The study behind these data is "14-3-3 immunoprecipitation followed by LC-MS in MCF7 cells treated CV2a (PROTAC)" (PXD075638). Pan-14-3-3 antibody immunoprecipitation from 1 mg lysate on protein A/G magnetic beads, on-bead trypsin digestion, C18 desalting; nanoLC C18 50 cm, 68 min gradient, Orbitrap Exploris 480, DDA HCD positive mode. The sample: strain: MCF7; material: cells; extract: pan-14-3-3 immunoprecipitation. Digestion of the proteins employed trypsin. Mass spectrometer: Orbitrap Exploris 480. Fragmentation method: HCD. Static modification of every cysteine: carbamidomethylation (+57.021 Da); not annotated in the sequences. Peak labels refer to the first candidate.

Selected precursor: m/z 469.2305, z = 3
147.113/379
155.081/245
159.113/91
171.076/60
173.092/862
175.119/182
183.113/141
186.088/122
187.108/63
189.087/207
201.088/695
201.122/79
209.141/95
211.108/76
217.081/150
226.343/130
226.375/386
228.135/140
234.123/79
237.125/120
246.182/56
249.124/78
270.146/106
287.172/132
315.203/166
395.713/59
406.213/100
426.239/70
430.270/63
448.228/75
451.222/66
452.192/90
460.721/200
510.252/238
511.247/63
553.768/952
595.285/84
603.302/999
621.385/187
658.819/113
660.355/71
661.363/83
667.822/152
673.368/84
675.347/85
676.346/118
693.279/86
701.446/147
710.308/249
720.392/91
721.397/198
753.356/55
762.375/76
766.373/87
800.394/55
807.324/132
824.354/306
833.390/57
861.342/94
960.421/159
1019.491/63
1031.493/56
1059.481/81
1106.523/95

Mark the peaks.
147.113 (y1 +K) | 246.182 (y2 +V) | 406.213 (y3 +C) | 395.713 (y6++ +RLD) | 1019.491 (y9 +GGD) | 510.252 (y9++) | 1106.523 (y10 +S) | 553.768 (y10++) | 603.302 (y11++ +V) | 667.822 (y12++ +E) | 201.088 (b2 +AE) | 658.819 (y12-H2O++) | 173.092 (a2) | 159.113 (internal-VS-CO) | 187.108 (internal-VS)

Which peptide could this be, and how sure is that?
1. AEVSGGDRLDCVK - very high